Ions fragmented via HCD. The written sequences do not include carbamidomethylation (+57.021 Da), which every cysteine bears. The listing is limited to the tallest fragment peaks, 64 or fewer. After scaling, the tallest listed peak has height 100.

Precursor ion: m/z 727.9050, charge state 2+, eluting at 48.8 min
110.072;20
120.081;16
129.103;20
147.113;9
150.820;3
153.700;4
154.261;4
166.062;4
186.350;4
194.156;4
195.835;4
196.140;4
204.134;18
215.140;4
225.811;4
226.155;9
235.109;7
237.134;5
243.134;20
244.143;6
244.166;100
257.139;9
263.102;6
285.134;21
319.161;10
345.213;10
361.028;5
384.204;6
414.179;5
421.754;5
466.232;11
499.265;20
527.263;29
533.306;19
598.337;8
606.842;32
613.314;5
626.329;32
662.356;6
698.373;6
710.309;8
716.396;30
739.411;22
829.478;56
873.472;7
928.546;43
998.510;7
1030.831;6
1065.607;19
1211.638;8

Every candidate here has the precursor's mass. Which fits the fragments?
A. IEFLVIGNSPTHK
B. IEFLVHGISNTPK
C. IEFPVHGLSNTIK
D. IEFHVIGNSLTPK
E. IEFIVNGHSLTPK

Result: D, IEFHVIGNSLTPK. b and y ion matches: 5 for A, 10 for B, 5 for C, 14 for D and 11 for E.

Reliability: high, 99%
Matched peaks:
mz,ion
110.072,immonium H
120.081,immonium F
129.103,y1-18
147.113,y1
215.140,a2
226.155,y2-18
237.134,int(HV)
243.134,b2
244.166,y2
257.139,int(FH-28)
285.134,int(FH)
345.213,y3
384.204,int(FHV)
414.179,int(EFH)
499.265,a4
527.263,b4
533.306,y10^2
598.337,a5
606.842,y11^2
626.329,b5
662.356,y12-18^2
716.396,y7
739.411,b6
829.478,y8
928.546,y9
1065.607,y10
1211.638,b11